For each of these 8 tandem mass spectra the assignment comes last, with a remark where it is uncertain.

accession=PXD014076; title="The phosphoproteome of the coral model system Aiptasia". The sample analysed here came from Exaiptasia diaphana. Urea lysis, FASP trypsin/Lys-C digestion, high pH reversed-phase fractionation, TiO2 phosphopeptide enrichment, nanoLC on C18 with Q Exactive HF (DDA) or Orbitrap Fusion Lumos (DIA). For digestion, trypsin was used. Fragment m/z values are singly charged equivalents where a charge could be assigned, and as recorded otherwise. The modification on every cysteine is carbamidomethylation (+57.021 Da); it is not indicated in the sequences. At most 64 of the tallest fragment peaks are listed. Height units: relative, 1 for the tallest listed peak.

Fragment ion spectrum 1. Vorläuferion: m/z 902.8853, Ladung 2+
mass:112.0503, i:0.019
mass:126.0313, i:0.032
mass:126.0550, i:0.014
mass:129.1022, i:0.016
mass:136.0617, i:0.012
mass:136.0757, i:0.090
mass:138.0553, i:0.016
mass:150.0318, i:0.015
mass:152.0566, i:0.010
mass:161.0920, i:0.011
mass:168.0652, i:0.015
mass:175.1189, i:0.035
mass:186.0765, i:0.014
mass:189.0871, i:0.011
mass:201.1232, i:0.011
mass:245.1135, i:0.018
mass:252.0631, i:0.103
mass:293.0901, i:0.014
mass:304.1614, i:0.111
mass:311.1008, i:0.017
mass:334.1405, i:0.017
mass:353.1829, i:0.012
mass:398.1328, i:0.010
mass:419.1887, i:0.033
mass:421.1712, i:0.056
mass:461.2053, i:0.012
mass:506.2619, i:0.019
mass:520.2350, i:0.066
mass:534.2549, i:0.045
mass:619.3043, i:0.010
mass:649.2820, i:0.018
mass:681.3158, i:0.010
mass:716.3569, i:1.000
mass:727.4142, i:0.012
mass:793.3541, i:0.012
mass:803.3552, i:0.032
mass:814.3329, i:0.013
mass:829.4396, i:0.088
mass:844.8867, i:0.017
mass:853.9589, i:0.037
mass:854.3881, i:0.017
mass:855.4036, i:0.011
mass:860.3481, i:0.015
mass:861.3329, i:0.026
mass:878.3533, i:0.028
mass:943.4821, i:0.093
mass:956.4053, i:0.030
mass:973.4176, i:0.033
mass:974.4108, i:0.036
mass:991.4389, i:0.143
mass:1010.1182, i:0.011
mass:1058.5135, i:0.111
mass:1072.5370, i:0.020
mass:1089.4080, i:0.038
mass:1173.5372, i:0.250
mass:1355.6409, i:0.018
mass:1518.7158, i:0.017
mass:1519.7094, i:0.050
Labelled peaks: 175.1189 [y1] | 304.1614 [y2] | 419.1887 [y3] | 520.2350 [y4] | 619.3043 [y5] | 716.3569 [y6] | 829.4396 [y7] | 943.4821 [y8] | 1058.5135 [y9] | 1173.5372 [y10] | 189.0871 [b2] | 1089.4080 [b9] | 1355.6409 [y12-H3PO4] | 1518.7158 [y13-H3PO4] | 334.1405 [b3-H2O] | 421.1712 [b4-H3PO4] | 534.2549 [b5-H3PO4] | 649.2820 [b6-H3PO4] | 878.3533 [b8-H3PO4] | 991.4389 [b9-H3PO4] | 161.0920 [a2] | 201.1232 [int. VT] | 136.0757 [Y immonium]
Top candidate: STYS[Phospho]LDDNIPVTDER
Probability: 98%
Cleavages seen: 11 of 14

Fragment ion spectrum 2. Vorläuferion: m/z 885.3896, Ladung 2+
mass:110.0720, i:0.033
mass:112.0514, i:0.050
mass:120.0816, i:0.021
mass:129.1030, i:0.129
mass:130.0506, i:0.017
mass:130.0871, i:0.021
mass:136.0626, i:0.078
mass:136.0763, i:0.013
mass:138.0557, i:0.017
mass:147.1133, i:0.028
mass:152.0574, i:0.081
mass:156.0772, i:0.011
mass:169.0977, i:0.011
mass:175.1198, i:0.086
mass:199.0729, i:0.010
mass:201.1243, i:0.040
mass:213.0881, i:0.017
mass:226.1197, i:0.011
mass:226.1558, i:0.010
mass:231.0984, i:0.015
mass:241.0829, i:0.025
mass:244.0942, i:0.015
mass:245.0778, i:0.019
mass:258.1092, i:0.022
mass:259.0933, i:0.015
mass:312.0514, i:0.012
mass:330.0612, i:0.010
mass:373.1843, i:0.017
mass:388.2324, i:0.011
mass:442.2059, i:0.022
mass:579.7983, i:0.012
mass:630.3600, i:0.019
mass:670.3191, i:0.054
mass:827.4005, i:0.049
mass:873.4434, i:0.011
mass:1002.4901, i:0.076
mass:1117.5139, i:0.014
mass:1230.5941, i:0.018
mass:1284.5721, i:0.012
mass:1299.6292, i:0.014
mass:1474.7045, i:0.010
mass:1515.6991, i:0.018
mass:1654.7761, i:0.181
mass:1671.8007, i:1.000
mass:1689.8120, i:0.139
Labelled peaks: 175.1198 [y1] | 388.2324 [y3] | 630.3600 [y5] | 873.4434 [y7] | 1002.4901 [y8] | 1117.5139 [y9] | 1230.5941 [y10] | 373.1843 [b3] | 1299.6292 [y11-H3PO4] | 1515.6991 [y13-H3PO4] | 442.2059 [b4-H3PO4] | 670.3191 [b6-H3PO4] | 1284.5721 [b11-H3PO4]
Top candidate: RSES[Phospho]LDENELENVR
Probability: 90%
Cleavages seen: 8 of 13

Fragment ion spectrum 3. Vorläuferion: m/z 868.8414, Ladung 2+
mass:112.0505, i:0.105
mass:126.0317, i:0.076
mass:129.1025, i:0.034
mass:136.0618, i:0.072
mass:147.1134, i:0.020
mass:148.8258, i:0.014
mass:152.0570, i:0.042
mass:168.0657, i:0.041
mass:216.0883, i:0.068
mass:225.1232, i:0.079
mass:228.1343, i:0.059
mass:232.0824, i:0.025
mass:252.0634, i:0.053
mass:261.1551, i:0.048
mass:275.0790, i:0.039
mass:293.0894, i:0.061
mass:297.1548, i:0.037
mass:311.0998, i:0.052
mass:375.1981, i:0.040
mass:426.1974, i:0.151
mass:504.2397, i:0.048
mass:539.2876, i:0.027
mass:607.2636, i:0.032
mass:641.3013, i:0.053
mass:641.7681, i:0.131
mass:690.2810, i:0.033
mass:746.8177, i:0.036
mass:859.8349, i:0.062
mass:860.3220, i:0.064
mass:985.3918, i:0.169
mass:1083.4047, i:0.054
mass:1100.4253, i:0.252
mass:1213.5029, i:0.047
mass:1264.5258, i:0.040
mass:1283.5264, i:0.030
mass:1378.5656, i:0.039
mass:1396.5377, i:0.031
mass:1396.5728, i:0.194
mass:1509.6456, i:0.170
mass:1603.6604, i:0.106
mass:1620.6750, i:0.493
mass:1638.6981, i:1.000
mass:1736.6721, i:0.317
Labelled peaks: 147.1134 [y1] | 261.1551 [y2] | 375.1981 [y3] | 504.2397 [y4] | 641.3013 [y5] | 985.3918 [y8] | 1100.4253 [y9] | 1213.5029 [y10] | 607.2636 [y10^2] | 129.1025 [y1-H2O] | 1083.4047 [y9-NH3] | 641.7681 [y11-H3PO4^2] | 1396.5728 [y12-H3PO4] | 1509.6456 [y13-H3PO4] | 225.1232 [b2-H2O] | 426.1974 [b4-H3PO4] | 539.2876 [b5-H3PO4] | 1264.5258 [b11-H3PO4] | 1378.5656 [b12-H3PO4] | 859.8349 [precursor-H2O^2] | 860.3220 [precursor-NH3^2] | 1736.6721 [precursor]
Top candidate: [Acetyl]-SLNS[Phospho]LDNDDHENNK
Probability: 95%
Cleavages seen: 8 of 13

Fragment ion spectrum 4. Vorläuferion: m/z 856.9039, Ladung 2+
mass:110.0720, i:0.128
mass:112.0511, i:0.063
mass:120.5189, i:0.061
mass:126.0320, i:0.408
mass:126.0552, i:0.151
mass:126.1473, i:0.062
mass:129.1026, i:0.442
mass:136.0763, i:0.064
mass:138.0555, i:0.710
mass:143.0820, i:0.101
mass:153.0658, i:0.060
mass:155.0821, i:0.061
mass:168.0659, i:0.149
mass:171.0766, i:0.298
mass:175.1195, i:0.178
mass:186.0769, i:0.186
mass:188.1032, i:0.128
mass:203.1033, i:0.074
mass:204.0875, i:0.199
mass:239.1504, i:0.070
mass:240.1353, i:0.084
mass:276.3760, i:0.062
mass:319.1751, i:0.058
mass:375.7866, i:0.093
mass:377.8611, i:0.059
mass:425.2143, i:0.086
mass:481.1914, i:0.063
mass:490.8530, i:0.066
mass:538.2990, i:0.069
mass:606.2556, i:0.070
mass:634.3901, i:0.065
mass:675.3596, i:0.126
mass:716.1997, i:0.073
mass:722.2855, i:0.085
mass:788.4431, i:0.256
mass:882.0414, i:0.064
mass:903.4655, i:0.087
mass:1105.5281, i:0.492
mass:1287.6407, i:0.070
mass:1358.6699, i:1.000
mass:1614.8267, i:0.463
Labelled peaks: 175.1195 [y1] | 425.2143 [y3] | 538.2990 [y4] | 675.3596 [y5] | 788.4431 [y6] | 903.4655 [y7] | 1105.5281 [y9] | 1287.6407 [y11-H3PO4] | 1358.6699 [y12-H3PO4] | 239.1504 [b2-H2O] | 240.1353 [b2-NH3] | 110.0720 [H immonium] | 136.0763 [Y immonium]
Top candidate: KQAS[Phospho]LSDDIHLYSR
Probability: 95%
Cleavages seen: 7 of 13

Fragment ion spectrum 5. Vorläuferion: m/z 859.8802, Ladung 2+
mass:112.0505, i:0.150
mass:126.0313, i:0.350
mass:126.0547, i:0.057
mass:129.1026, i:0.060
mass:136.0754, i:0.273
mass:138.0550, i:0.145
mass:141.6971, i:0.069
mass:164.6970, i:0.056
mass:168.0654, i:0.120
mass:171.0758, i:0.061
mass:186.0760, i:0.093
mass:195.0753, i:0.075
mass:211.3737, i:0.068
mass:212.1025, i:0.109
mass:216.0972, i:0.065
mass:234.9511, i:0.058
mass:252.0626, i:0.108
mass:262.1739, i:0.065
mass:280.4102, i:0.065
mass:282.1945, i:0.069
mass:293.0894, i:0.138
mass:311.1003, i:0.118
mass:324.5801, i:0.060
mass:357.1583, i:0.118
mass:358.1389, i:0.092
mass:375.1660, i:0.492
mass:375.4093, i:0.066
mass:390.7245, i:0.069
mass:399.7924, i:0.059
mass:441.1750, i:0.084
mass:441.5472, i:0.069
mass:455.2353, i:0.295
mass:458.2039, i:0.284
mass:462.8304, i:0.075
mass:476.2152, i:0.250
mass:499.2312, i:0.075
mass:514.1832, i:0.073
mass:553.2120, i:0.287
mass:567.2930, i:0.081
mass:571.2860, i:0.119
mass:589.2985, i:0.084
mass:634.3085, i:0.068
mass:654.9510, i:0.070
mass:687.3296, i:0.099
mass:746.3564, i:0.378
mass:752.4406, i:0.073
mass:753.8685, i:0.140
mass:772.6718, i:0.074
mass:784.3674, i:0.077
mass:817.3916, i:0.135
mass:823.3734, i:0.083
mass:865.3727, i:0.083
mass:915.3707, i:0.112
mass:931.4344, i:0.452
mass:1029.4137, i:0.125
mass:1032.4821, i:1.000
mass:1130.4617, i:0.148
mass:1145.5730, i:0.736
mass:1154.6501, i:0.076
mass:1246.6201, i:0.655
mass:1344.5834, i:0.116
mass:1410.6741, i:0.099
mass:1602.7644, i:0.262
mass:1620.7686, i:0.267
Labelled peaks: 553.2120 [y5] | 915.3707 [y8] | 1029.4137 [y9] | 1130.4617 [y10] | 1344.5834 [y12] | 212.1025 [b2] | 375.1660 [b3] | 476.2152 [b4] | 589.2985 [b5] | 455.2353 [y5-H3PO4] | 746.3564 [y7-H3PO4] | 817.3916 [y8-H3PO4] | 931.4344 [y9-H3PO4] | 1032.4821 [y10-H3PO4] | 1145.5730 [y11-H3PO4] | 1246.6201 [y12-H3PO4] | 753.8685 [y14-H3PO4^2] | 195.0753 [b2-NH3] | 357.1583 [b3-H2O] | 358.1389 [b3-NH3] | 458.2039 [b4-H2O] | 571.2860 [b5-H2O] | 216.0972 [int. TN] | 136.0754 [Y immonium]
Top candidate: NPYTLTNAYQGPGS[Phospho]R
Probability: 99%
Cleavages seen: 7 of 14

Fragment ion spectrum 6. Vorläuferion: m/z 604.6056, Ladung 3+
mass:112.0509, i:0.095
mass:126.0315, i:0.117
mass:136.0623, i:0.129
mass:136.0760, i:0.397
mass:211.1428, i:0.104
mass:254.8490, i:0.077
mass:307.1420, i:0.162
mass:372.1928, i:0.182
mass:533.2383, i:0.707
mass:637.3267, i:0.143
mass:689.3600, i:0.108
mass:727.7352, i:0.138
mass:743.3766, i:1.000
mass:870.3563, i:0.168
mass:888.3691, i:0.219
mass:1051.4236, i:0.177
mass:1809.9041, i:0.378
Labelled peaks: 307.1420 [y2] | 533.2383 [y4] | 743.3766 [y6] | 372.1928 [y6^2] | 888.3691 [b8-H2O] | 1051.4236 [b9-H2O] | 211.1428 [int. PL] | 136.0760 [Y immonium]
Top candidate: DRAPS[Phospho]PTTYPLPECK
Probability: 55%
Next best: another sequence or form, probability 45%

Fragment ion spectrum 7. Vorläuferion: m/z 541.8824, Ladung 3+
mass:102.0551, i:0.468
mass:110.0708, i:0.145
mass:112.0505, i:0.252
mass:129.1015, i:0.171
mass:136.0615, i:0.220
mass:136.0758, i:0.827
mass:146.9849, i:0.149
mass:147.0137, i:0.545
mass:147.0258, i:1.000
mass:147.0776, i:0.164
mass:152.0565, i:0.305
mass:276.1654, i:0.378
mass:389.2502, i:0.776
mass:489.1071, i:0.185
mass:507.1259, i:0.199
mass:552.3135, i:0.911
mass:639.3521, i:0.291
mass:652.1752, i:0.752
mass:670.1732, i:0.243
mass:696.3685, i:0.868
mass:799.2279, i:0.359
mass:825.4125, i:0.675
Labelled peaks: 276.1654 [y2] | 389.2502 [y3] | 552.3135 [y4] | 639.3521 [y5] | 696.3685 [y6] | 825.4125 [y7] | 507.1259 [b4] | 799.2279 [b6] | 489.1071 [b4-H2O] | 652.1752 [b5-H2O] | 102.0551 [E immonium] | 110.0708 [H immonium] | 136.0758 [Y immonium]
Top candidate: HS[Phospho]DSYEEGSYLTR
Probability: 85%
Next best: HSDSY[Phospho]EEGSYLTR, probability 5%
Positional isomers that this scan does not fully resolve.
Cleavages seen: 7 of 12

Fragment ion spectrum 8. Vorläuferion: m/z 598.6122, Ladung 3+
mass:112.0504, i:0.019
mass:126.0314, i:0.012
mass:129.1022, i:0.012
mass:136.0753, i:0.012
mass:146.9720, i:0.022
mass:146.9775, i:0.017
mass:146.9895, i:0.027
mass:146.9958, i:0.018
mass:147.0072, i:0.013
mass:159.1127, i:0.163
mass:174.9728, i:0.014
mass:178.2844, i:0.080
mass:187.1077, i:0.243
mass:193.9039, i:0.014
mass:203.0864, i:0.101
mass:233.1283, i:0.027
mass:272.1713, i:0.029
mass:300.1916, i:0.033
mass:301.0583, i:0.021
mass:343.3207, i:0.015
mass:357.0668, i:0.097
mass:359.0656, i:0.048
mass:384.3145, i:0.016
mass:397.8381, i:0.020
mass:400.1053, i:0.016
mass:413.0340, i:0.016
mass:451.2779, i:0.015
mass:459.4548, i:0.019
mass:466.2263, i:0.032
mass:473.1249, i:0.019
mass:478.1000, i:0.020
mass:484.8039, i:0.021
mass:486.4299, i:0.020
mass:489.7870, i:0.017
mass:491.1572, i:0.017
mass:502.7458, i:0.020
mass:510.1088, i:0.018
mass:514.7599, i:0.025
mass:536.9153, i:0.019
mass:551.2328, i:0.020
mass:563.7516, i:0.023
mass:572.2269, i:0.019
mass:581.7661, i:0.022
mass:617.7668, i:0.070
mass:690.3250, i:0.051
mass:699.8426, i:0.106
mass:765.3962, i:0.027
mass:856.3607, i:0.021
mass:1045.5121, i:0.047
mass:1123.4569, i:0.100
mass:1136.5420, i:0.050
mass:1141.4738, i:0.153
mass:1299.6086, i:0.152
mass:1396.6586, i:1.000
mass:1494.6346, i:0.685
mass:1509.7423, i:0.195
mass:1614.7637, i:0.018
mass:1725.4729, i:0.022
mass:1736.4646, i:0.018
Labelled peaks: 272.1713 [y2] | 617.7668 [y10^2] | 1494.6346 [y12] | 187.1077 [b2] | 300.1916 [b3] | 765.3962 [y7-H3PO4] | 1136.5420 [y10-H3PO4] | 1299.6086 [y11-H3PO4] | 1396.6586 [y12-H3PO4] | 1509.7423 [y13-H3PO4] | 159.1127 [a2] | 136.0753 [Y immonium]
Top candidate: SVIPYDQQSHVST[Phospho]PR
Probability: 40%
Next best: SVIPYDQQSHVS[Phospho]TPR, probability 30%; SVIPYDQQS[Phospho]HVSTPR, probability 20%
Positional isomers that this scan does not fully resolve.